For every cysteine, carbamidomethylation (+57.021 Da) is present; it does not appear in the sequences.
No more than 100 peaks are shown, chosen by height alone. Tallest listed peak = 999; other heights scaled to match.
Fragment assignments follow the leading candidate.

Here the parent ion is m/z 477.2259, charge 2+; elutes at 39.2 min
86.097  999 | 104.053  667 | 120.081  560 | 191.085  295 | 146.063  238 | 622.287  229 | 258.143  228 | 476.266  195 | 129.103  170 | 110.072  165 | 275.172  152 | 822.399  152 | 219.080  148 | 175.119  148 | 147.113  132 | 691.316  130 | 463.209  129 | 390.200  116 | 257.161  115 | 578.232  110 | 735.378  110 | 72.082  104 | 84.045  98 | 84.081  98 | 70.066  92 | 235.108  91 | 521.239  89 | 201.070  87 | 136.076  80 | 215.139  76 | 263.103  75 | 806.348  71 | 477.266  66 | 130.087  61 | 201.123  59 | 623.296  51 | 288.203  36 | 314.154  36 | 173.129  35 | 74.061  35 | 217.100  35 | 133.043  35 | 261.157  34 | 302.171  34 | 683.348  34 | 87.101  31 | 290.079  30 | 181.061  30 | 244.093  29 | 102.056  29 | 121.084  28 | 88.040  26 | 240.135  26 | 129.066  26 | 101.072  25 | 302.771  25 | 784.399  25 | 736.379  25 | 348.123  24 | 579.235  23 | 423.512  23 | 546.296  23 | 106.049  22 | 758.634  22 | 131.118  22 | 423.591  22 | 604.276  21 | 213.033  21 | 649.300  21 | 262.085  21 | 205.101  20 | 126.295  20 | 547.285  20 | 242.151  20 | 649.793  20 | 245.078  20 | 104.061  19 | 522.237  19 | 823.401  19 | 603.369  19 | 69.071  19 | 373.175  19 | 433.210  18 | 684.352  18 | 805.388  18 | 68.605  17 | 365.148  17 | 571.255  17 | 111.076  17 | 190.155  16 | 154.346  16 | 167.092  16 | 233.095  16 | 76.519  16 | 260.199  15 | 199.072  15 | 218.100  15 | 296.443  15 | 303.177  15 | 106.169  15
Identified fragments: 86.097 imm L/I, 104.053 imm M, 191.085 a2, 622.287 y5, 258.143 y2-NH3, 129.103 y1-H2O, 275.172 y2, 822.399 y7, 219.080 b2, 147.113 y1, 390.200 y3, 257.161 y2-H2O, 735.378 y6, 84.045 imm Q-NH3, 84.081 imm K-NH3, 521.239 y4, 201.070 b2-H2O, 215.139 internal LT, 130.087 y1-NH3, 201.123 internal SL, 623.296 y5 isotope, 314.154 b3-H2O, 173.129 internal SL-CO, 74.061 imm T, 302.171 internal SLT, 87.101 imm L/I isotope, 244.093 internal DQ, 88.040 imm D, 101.072 imm Q, 736.379 y6 isotope, 348.123 internal TMD, 604.276 y5-H2O, 205.101 internal TM-CO, 823.401 y7 isotope, 373.175 y3-NH3, 433.210 b4, 233.095 internal TM, 303.177 internal SLT isotope
Best match: MSLTMDQK 99%
Theoretical neutral mass: 952.4358 Da; Explained intensity: 58%; Cleavages seen: 7 of 7; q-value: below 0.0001; Residues the ladder does not order: none

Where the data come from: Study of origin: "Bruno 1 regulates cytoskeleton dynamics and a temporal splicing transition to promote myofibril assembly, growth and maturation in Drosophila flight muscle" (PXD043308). Organism(s): Drosophila melanogaster. The sample: material: flight muscle. Digestion protease: trypsin. The instrument was Q Exactive HF, and the fragmentation method was HCD.